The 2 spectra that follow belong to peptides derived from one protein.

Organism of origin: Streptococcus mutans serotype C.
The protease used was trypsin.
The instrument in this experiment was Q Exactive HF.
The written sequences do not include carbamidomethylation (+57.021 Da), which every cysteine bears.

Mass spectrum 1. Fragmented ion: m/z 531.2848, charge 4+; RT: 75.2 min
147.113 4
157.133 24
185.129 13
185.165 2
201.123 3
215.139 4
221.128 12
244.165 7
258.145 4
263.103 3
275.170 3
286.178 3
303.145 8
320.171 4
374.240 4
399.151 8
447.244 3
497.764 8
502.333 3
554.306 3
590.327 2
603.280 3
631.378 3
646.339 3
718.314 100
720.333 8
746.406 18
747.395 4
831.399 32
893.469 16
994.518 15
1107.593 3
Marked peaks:
m/z 147.113: y1
m/z 275.170: y2
m/z 374.240: y3
m/z 502.333: y4
m/z 631.378: y5
m/z 746.406: y6
m/z 893.469: y7
m/z 447.244: y7(2+)
m/z 994.518: y8
m/z 497.764: y8(2+)
m/z 1107.593: y9
m/z 554.306: y9(2+)
m/z 320.171: b2
m/z 603.280: b5
m/z 718.314: b6
m/z 831.399: b7
m/z 258.145: y2-17
m/z 303.145: b2-17
m/z 157.133: internal LA-28
m/z 185.129: internal LA
m/z 215.139: internal LT
m/z 263.103: internal FD
m/z 286.178: internal ALT
m/z 399.151: internal PDAD
Ranking: {"YRPDADILALTFDEKVQK": "99%"}

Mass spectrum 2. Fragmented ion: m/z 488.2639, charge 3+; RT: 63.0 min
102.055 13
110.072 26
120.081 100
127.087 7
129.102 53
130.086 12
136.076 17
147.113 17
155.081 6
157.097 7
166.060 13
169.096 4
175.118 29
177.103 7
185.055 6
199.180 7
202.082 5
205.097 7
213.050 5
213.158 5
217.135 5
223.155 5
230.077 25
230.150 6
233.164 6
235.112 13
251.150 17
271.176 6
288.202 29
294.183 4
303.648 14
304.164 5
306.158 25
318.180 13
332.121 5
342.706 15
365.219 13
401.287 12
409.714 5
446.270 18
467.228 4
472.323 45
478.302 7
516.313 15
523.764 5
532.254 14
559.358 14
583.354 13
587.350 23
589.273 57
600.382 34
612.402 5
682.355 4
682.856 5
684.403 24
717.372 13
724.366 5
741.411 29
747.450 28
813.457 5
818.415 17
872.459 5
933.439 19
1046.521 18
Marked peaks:
m/z 175.118: y1
m/z 306.158: y2
m/z 532.254: y4
m/z 589.273: y5
m/z 717.372: y6
m/z 818.415: y7
m/z 409.714: y7(2+)
m/z 933.439: y8
m/z 467.228: y8(2+)
m/z 1046.521: y9
m/z 523.764: y9(2+)
m/z 682.355: y12(2+)
m/z 157.097: b2
m/z 304.164: b3
m/z 129.102: a2
m/z 318.180: internal GFL
m/z 102.055: immonium E
m/z 120.081: immonium F
m/z 682.856: y12(2+) iso1
Ranking: {"VGFLLDTKGPEMR": "99%"}

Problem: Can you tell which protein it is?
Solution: Pyruvate kinase (pyk, A0AAX1K3G1).

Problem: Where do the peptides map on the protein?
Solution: VGFLLDTKGPEMR (83-95), YRPDADILALTFDEKVQK (419-436).

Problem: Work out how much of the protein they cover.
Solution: Coverage 6% (31/500 residues).